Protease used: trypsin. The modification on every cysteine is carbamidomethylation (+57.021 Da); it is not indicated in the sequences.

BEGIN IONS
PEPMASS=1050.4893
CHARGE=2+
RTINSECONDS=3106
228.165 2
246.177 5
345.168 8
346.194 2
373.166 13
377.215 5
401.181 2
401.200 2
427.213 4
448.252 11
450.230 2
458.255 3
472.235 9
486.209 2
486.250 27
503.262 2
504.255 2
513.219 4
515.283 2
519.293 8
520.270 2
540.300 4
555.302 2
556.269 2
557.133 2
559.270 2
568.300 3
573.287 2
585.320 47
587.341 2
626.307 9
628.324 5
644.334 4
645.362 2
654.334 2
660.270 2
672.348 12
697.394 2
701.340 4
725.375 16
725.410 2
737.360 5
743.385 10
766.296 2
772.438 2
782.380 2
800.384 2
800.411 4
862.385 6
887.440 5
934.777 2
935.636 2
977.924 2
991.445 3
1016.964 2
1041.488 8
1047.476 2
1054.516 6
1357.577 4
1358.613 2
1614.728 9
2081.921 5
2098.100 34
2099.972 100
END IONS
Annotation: 246.177 is y2 +VK | 377.215 is y3 +M | 448.252 is y4 +A | 519.293 is y5 +A | 737.360 is y7 +SM | 1357.577 is y13 | 1614.728 is y16 +VSA | 373.166 is b4 | 486.250 is b5 +I | 585.320 is b6 +V | 672.348 is b7 +S | 743.385 is b8 +A | 800.411 is b9 +G | 887.440 is b10 +S | 1047.476 is b11 +C | 654.334 is b7-H2O | 725.375 is b8-H2O | 458.255 is a5 | 1041.488 is precursor-H2O²⁺
Possible identities:
1) ASDVIVSAGSCTTNSMAAMVK, firm, 99%
PTMs: only the fixed ones
Calculated mass: 2098.9697 Da
Measured neutral mass: 2098.964 Da